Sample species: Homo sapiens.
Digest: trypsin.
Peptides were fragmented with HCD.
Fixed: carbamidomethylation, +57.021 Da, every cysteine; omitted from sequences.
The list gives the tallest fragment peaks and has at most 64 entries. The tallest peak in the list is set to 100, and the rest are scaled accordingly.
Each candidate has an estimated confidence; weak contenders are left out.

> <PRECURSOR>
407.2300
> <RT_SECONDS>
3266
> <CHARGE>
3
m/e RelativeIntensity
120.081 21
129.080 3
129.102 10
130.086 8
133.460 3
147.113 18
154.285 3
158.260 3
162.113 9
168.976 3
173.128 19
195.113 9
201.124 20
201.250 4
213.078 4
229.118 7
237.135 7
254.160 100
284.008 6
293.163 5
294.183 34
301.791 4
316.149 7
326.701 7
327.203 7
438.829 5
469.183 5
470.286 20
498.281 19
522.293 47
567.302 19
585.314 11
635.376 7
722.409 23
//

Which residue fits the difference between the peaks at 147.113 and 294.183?
A difference of 147.070 is observed; it matches phenylalanine (F), residue mass 147.068.

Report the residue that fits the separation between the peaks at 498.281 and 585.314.
A residue mass of 87.032, that of serine (S), matches the observed gap of 87.033.

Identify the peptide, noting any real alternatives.
* RPPFSIDLFK (very high)

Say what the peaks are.
254.16 -> b2, 522.29 -> y4, 294.18 -> y2, 722.41 -> y6, 120.08 -> imm. F, 201.12 -> SI internal, 470.29 -> a4, 173.13 -> SI-CO internal, 498.28 -> b4, 567.30 -> b5-H2O, 147.11 -> y1, 585.31 -> b5, 129.10 -> y1-H2O, 195.11 -> PP internal, 130.09 -> y1-NH3, 229.12 -> ID internal, 635.38 -> y5, 237.14 -> b2-NH3, 316.15 -> SID internal, 293.16 -> b5^2

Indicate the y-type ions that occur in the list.
y1, y2, y4, y5 and y6.

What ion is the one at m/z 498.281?
m/z 498.281 = b4; the first 4 residues (RPPF), charge 1+.

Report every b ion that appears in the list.
b2, b4 and b5.